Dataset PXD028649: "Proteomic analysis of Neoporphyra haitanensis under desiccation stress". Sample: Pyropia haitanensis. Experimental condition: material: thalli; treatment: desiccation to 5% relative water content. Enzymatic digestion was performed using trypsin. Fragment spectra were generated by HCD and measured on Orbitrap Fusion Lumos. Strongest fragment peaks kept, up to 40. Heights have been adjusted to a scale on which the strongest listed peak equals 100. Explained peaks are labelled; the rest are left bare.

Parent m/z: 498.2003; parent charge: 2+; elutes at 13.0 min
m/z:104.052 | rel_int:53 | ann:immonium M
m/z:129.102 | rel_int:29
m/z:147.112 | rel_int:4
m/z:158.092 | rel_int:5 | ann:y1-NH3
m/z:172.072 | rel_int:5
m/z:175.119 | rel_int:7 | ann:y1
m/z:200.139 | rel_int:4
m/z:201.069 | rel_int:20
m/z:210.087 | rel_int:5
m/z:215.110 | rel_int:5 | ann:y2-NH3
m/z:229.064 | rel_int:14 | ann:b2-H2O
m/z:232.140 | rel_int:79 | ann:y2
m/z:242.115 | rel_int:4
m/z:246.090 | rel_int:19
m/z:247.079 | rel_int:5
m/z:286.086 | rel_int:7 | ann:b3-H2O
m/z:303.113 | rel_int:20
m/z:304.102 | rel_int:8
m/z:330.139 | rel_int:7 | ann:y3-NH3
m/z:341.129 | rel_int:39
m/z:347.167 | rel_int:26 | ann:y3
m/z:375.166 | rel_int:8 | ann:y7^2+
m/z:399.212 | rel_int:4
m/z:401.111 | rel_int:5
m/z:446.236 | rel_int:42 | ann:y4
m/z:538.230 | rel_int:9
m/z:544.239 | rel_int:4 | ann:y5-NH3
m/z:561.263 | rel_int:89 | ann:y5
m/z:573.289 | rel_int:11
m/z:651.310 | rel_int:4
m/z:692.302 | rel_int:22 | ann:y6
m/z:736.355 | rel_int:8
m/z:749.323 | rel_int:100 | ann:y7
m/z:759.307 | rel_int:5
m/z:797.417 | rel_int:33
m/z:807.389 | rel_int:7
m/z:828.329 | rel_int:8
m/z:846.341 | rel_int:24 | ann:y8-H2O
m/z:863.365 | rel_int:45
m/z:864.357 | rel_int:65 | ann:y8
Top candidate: MN[Deamidated]GMDVDGR
Confidence: strong
Lower-ranked matches: MNGMDVDGR via the M+1 peak - very weak
Molecular formula: C37H62N12O16S2; Calculated monoisotopic mass: 994.3848 Da; Cleavages seen: 8 of 8; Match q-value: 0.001; Protein: Uncharacterized protein (I4F81_000433, A0ACC3BIP5); Residues: 119-127; Observed mass: 994.386 Da